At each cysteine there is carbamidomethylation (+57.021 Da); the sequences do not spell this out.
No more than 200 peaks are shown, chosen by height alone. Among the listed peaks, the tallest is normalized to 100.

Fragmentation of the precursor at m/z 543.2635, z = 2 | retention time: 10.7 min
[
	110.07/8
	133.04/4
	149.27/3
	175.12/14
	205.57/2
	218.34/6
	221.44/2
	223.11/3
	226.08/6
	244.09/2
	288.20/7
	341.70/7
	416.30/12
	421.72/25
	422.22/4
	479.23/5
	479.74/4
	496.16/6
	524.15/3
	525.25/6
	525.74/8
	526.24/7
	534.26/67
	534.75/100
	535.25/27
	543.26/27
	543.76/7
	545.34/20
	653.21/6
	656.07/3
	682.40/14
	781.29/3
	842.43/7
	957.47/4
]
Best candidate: QDCHEKIR
Reliability: 0.99
Next best: none close
Calculated mass: 1084.5084 Da
Organism: Homo sapiens
Order taken from the database: none
Ions assigned: p-NH3^2 (534.75) | p-H2O^2 (534.26) | p^2 (543.26) | p-NH3^2 M+1 (535.25) | y6^2 (421.72) | y4 (545.34) | y1 (175.12) | y5 (682.40) | y3 (416.30) | immonium H (110.07) | y2 (288.20) | p^2 M+1 (543.76) | y6 (842.43) | y5^2 (341.70) | b5-NH3 (653.21) | b2-H2O (226.08) | y7^2 (479.23) | immonium C(cam) (133.04) | y6^2 M+1 (422.22) | b6-NH3 (781.29) | b4-NH3 (524.15) | b2 (244.09)

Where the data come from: Sample origin: Homo sapiens. Cleaved with trypsin. Acquisition details: instrument Q Exactive, fragmentation HCD.